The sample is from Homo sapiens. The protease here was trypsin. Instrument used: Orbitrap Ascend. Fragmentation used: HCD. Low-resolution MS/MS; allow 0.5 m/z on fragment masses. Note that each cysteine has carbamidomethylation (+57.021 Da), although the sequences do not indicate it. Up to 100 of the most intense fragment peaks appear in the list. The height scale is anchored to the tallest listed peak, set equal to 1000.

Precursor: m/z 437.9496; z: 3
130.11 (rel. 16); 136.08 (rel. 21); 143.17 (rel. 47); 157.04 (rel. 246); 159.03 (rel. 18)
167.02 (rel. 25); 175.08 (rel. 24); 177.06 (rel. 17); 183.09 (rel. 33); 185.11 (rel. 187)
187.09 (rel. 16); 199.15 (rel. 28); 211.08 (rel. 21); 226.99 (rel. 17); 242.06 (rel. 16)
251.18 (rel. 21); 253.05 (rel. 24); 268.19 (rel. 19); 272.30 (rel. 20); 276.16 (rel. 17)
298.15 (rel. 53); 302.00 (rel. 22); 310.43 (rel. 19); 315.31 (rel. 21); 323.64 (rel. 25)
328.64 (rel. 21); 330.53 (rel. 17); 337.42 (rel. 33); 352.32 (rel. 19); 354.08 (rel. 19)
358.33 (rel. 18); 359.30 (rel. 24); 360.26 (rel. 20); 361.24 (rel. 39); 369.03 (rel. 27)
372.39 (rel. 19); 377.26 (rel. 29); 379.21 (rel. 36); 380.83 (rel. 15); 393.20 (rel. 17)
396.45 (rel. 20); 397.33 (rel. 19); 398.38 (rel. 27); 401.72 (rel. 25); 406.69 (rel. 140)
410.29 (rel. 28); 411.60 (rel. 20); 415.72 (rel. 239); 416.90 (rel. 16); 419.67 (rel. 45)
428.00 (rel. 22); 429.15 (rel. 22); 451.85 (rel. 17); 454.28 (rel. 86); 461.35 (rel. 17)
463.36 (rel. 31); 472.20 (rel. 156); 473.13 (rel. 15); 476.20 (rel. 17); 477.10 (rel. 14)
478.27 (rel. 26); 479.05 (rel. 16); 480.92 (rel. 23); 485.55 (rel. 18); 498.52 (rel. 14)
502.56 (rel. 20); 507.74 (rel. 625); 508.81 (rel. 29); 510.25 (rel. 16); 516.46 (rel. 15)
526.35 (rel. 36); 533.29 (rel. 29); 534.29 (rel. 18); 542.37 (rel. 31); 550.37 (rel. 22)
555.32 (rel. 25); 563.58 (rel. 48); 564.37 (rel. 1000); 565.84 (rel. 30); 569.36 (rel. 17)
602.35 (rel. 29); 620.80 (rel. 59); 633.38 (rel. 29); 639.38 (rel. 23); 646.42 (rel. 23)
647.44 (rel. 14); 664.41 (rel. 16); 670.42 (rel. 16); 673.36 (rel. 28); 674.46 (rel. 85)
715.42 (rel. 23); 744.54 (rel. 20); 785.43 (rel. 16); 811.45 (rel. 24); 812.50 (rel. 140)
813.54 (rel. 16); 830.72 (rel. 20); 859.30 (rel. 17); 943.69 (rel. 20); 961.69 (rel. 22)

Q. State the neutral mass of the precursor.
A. Taking the proton mass 1.00728 off the m/z and then multiplying by 3 gives 1310.827 Da.

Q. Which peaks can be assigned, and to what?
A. {"a2": 157.04, "y1 or b2": 185.11, "b3": 298.15, "y7-H2O²⁺": 406.69, "y7²⁺": 415.72, "y4": 454.28, "y8²⁺": 472.20, "b9²⁺": 478.27, "y9²⁺": 507.74, "y10²⁺ or b11²⁺": 564.37, "y5-H2O": 602.35, "b7-H2O": 674.46, "y7-H2O": 812.50, "y7-H2O iso1": 813.54, "y8": 943.69}

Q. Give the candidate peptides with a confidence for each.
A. ALLALPIR[Label:13C(6)15N(4)]PATR[Label:13C(6)15N(4)] [very strong]

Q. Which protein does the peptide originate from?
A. Retrotransposon Gag-like protein 8C (RTL8C, A6ZKI3), residues 10 to 21.

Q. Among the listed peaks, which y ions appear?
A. y4, y7, y8 and y9.

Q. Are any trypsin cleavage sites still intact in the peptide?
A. The peptide contains none.